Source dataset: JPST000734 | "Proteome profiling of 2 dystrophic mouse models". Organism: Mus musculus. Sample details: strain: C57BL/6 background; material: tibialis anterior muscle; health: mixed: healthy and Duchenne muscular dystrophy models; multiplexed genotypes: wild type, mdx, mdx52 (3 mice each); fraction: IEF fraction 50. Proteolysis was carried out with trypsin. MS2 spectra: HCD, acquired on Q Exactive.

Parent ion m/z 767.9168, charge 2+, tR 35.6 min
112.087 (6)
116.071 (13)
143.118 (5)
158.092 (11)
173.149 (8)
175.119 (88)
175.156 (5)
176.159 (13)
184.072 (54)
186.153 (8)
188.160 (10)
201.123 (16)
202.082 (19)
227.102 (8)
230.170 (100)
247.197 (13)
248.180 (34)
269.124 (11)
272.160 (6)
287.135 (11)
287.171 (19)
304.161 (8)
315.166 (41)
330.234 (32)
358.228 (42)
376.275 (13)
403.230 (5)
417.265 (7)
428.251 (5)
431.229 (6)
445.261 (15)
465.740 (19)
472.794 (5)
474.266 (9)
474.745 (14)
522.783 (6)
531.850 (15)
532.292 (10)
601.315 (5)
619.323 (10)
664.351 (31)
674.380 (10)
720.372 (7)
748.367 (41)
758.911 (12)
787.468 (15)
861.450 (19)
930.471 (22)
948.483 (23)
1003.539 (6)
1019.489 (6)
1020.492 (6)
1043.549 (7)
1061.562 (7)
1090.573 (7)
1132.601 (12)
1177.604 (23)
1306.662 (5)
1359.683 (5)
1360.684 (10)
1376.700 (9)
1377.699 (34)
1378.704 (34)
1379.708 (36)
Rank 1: (tmt)-QSSSEISLAVER (very strong, 99%)
Calculated monoisotopic mass: 1533.8201 Da
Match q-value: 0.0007
Protein's organism: Mus musculus
Residues the ladder does not order: none
Peak assignments: R-NH3 immonium (112.087), y1-NH3 (158.092), y1 (175.119), int. IS (201.123), intact tag (230.170), int. SLA (272.160), y2-NH3 (287.135), y2 (304.161), a1 (330.234), b1 (358.228), y3 (403.230), a2 (417.265), b2 (445.261), y4 (474.266), b3 (532.292), b4-H2O (601.315), b4 (619.323), y6 (674.380), a5 (720.372), b5 (748.367), parent-H2O(2+) (758.911), y7 (787.468), b6 (861.450), b7-H2O (930.471), b7 (948.483), y9 (1003.539), b8-H2O (1043.549), b8 (1061.562), y10 (1090.573), b9 (1132.601), y11 (1177.604)